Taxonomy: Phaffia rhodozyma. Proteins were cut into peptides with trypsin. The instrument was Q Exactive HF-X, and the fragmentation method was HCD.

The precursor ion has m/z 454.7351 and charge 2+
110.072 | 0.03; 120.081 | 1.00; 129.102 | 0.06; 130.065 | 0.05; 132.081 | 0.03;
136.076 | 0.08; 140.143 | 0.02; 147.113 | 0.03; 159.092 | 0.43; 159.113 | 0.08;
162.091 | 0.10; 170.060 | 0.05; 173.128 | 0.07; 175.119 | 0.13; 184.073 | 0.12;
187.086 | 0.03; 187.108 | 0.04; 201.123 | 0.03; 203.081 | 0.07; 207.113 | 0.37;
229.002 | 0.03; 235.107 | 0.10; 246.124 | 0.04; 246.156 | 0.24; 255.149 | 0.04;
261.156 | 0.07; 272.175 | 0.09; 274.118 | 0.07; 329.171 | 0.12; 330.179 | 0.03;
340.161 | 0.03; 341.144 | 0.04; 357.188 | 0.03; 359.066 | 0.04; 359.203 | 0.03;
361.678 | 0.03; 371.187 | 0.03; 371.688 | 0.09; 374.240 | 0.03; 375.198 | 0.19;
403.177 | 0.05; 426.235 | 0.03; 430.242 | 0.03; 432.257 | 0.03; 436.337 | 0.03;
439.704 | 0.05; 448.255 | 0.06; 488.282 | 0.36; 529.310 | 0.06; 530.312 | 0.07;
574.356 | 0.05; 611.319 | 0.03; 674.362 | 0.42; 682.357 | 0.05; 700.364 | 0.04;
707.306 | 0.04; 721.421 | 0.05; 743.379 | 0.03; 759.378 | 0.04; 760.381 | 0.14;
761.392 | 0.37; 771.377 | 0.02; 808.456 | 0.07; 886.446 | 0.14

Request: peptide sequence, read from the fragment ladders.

Since the precursor at m/z 454.7351 has charge 2+, its neutral mass is 907.456 Da.

The y series goes from the C-terminus, and its starting value is water plus a proton (19.018):
y1 175.119: +156.101 = R
y2 246.156: +71.037 = A
y3 375.198: +129.042 = E
y4 488.282: +113.084 = L/I
y5 674.362: +186.080 = W
y6 761.392: +87.030 = S
Difference between MH+ and the last y ion: 147.07 = F

The peptide assignment is FSWIEAR, for which the calculated mass is 907.455 Da. Note that the steps do not separate L from I.

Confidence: confident, 99%
Ion assignments:
| m/z | ion |
|---|---|
| 120.081 | imm F |
| 159.092 | imm W |
| 175.119 | y1 |
| 207.113 | a2 |
| 235.107 | b2 |
| 246.124 | int(SW-CO) |
| 246.156 | y2 |
| 274.118 | int(SW) |
| 329.171 | y5-NH3++ |
| 357.188 | y3-H2O |
| 375.198 | y3 |
| 403.177 | b3-H2O |
| 488.282 | y4 |
| 674.362 | y5 |
| 743.379 | y6-H2O |
| 761.392 | y6 |
Probable co-eluting peptide: VSFSLLNK (2+, m/z 454.27): y1 147.113, b2 187.108, y2 261.156, y3 374.240, y5 574.356, y6 721.421, y7 808.456